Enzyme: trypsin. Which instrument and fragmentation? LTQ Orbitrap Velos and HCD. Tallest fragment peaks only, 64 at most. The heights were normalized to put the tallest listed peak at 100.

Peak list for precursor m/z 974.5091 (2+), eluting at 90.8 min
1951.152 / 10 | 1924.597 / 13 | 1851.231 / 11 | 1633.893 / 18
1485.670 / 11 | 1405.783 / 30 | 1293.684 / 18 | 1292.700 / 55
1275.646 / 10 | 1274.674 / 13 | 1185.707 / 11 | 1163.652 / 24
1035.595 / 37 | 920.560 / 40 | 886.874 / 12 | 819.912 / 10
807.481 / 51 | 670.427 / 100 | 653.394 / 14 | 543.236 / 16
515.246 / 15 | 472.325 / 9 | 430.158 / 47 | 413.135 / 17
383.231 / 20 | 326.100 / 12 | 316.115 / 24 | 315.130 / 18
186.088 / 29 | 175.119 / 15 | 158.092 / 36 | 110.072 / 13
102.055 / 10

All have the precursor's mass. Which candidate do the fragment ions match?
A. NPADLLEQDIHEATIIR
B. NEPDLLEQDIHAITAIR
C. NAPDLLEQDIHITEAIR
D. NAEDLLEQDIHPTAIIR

The answer is D.

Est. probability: 99%
Annotated peaks:
| m/z | ion |
|---|---|
| 175.119 | y1+ |
| 472.325 | y4+ |
| 670.427 | y6+ |
| 807.481 | y7+ |
| 920.560 | y8+ |
| 1035.595 | y9+ |
| 1163.652 | y10+ |
| 1292.700 | y11+ |
| 1405.783 | y12+ |
| 1633.893 | y14+ |
| 186.088 | b2+ |
| 315.130 | b3+ |
| 430.158 | b4+ |
| 543.236 | b5+ |
| 653.394 | y6-NH3+ |
| 1274.674 | y11-H2O+ |
| 413.135 | b4-NH3+ |
| 158.092 | a2+ |
| 515.246 | a5+ |
| 316.115 | internal-AED |
| 383.231 | internal-PTAI |
| 102.055 | E immonium |
| 110.072 | H immonium |